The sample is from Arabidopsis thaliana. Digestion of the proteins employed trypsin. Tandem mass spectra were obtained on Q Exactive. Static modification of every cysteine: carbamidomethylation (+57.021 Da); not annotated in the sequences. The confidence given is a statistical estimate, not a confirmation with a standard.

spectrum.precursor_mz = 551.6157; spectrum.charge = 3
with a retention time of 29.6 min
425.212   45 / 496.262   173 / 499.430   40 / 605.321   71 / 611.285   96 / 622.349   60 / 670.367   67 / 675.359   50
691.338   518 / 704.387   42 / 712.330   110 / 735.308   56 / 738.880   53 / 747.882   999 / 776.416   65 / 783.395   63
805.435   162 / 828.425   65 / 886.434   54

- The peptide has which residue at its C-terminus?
  It is arginine (R).

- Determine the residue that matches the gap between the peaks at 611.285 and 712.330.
  Subtraction gives 101.045, which matches the residue mass of threonine (T) (101.048).

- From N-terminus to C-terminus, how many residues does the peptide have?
  Its length is 15 residues.

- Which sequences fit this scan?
  SAISRPESLTDAYSR - 0.99

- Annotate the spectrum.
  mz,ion
425.212,y3
611.285,y5
691.338,y12(2+)
712.330,y6
738.880,y13-18(2+)
747.882,y13(2+)
783.395,y14(2+)
828.425,b8